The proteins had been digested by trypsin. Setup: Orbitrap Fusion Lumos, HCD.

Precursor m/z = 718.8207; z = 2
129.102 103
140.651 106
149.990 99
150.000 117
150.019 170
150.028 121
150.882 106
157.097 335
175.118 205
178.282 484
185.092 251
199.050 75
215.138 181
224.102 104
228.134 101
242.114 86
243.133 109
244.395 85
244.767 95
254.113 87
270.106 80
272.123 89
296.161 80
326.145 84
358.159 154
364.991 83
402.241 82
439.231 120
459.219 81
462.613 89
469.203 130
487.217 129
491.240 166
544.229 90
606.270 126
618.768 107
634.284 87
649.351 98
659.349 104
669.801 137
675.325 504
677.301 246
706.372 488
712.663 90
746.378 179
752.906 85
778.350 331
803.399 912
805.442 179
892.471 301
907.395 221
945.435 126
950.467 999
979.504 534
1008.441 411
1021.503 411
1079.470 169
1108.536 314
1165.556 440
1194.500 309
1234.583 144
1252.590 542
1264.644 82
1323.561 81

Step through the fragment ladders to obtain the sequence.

Neutral precursor mass: 1435.627 Da, from m/z 718.8207 at charge 2+.

Here is the y series, read from the C-terminus and starting from water plus a proton (19.018):
y1 175.118: +156.100 = R
y? 491.240: +316.122 = a gap (could be C(+57.02) + R, in either order)
y? 606.270: +115.030 = D
y? 677.301: +71.031 = A
y? 778.350: +101.049 = T
y? 907.395: +129.045 = E
y? 1008.441: +101.046 = T
y? 1079.470: +71.029 = A
y? 1194.500: +115.030 = D
y? 1323.561: +129.061 = E
From the final y ion to the whole peptide (MH+): 113.07 = L/I

Take a proton (1.007) as the start and read the b series from the N-terminus:
b2 243.133: +242.126 = a gap (could be E + L/I, or K + N, in either order)
b3 358.159: +115.026 = D

So far the sequence reads LEDATETAD<316.122>R, with masses in place of the unread parts. Mass does not tell L from I, so L stands for either.

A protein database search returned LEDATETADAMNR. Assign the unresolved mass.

316.122: AMN, 316.121 by calculation
Whole peptide: calculated 1435.625 Da, measured 1435.627.

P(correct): 99%
Annotated peaks:
175.118  y1
215.138  a2
243.133  b2
358.159  b3
491.240  y4
606.270  y5
677.301  y6
778.350  y7
907.395  y8
1008.441  y9
1079.470  y10
1194.500  y11
1323.561  y12